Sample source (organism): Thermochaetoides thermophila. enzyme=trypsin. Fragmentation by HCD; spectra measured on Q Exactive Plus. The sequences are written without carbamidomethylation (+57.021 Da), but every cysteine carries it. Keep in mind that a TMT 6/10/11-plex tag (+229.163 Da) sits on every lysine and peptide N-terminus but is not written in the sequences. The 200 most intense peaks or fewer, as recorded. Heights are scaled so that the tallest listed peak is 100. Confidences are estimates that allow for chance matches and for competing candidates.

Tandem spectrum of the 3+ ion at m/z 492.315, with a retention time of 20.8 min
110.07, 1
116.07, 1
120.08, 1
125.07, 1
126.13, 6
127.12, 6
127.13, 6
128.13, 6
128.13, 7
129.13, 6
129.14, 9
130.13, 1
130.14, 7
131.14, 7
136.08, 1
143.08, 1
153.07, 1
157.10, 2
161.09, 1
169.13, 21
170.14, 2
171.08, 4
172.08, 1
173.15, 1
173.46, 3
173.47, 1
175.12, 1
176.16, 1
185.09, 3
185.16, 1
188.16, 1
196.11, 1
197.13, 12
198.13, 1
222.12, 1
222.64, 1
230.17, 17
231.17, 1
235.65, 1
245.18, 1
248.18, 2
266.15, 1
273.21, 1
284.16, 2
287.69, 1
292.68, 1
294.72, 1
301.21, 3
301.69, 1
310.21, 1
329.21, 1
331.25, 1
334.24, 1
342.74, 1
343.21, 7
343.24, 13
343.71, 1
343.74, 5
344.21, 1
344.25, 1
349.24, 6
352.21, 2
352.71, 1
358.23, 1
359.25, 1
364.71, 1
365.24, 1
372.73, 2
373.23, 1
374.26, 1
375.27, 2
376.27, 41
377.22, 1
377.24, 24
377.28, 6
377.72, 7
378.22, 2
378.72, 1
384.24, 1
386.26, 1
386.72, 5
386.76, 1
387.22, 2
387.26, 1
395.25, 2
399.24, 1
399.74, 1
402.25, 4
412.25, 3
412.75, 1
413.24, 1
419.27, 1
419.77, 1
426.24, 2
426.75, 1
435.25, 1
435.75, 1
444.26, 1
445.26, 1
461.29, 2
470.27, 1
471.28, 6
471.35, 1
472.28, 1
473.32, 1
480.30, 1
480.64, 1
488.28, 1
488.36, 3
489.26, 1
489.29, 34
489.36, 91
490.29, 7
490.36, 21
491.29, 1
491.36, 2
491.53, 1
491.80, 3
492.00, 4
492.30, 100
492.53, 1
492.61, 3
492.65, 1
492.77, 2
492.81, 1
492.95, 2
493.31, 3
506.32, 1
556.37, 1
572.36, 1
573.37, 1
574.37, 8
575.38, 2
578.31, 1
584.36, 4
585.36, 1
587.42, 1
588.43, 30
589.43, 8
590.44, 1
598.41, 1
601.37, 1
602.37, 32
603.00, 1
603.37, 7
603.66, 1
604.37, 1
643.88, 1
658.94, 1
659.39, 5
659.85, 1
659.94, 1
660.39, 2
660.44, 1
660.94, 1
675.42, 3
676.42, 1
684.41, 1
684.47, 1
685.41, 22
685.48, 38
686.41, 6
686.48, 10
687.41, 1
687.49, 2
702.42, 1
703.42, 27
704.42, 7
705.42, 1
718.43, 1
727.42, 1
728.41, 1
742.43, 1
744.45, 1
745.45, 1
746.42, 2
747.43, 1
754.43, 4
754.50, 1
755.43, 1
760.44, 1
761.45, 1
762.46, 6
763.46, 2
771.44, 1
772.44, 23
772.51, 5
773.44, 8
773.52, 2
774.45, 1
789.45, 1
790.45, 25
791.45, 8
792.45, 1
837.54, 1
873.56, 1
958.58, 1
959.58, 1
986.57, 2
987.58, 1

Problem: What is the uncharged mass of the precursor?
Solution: 1473.923 Da, i.e. (m/z − 1.00728) × 3.

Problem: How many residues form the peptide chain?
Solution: It has 10 residues.

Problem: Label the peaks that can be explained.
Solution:
- 126.13: reporter
- 127.12: reporter
- 127.13: reporter
- 128.13: reporter
- 128.13: reporter
- 129.13: reporter
- 129.14: reporter
- 130.13: reporter
- 130.14: reporter
- 131.14: reporter
- 157.10: internal SP-CO
- 169.13: internal PV-CO
- 170.14: internal PV-CO iso1
- 185.09: internal SP
- 197.13: internal PV
- 198.13: internal PV iso1
- 230.17: cleaved tag
- 231.17: cleaved tag iso1
- 245.18: y2 2+
- 266.15: internal SPV-H2O
- 273.21: a1
- 284.16: internal SPV
- 294.72: y3 2+
- 301.21: b1
- 310.21: internal PVL
- 343.24: y4 2+
- 343.74: y4 2+ iso1
- 344.25: y4 2+ iso2
- 359.25: y1-NH3
- 374.26: a2
- 376.27: y1
- 377.28: y1 iso1
- 384.24: b2-H2O
- 386.76: y5 2+
- 387.26: y5 2+ iso1
- 402.25: b2
- 461.29: a3
- 471.28: b3-H2O
- 471.35: y2-H2O
- 472.28: b3-H2O iso1
- 489.29: b3
- 489.36: y2
- 490.29: b3 iso1
- 490.36: y2 iso1
- 491.29: b3 iso2
- 491.36: y2 iso2
- 574.37: a4
- 575.38: a4 iso1
- 584.36: b4-H2O
- 585.36: b4-H2O iso1
- 588.43: y3
- 589.43: y3 iso1
- 590.44: y3 iso2
- 602.37: b4
- 603.37: b4 iso1
- 604.37: b4 iso2
- 675.42: a5
- 676.42: a5 iso1
- 685.41: b5-H2O
- 685.48: y4
- 686.41: b5-H2O iso1
- 686.48: y4 iso1
- 687.41: b5-H2O iso2
- 687.49: y4 iso2
- 703.42: b5
- 704.42: b5 iso1
- 705.42: b5 iso2
- 754.50: y5-H2O
- 762.46: a6
- 763.46: a6 iso1
- 772.44: b6-H2O
- 772.51: y5
- 773.44: b6-H2O iso1
- 773.52: y5 iso1
- 774.45: b6-H2O iso2
- 790.45: b6
- 791.45: b6 iso1
- 792.45: b6 iso2
- 873.56: y6
- 958.58: a8
- 959.58: a8 iso1
- 986.57: b8
- 987.58: b8 iso1

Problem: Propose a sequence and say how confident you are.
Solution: ATSLTSPVLK
P(correct): 0.90